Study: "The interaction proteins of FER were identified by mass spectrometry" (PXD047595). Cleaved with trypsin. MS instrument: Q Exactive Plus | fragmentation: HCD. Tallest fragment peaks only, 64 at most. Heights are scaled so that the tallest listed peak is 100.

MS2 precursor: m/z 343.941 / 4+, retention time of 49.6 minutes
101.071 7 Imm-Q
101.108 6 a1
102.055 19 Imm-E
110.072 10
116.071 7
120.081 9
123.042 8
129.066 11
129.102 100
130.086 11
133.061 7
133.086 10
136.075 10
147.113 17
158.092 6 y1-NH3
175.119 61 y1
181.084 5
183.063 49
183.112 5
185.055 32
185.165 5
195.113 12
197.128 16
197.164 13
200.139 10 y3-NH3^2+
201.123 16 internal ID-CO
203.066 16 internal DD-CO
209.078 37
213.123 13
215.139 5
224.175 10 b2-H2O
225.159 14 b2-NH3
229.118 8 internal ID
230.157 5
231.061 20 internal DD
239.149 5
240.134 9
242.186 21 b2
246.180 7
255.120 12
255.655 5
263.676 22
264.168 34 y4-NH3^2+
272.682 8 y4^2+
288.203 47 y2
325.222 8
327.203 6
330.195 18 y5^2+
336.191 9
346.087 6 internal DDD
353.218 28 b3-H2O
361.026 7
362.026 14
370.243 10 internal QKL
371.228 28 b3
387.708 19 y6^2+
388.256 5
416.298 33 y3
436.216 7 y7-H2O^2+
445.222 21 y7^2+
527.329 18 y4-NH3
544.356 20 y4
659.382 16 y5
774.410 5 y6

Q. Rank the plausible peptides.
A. KLEIDDDQKLR (prob. 0.99)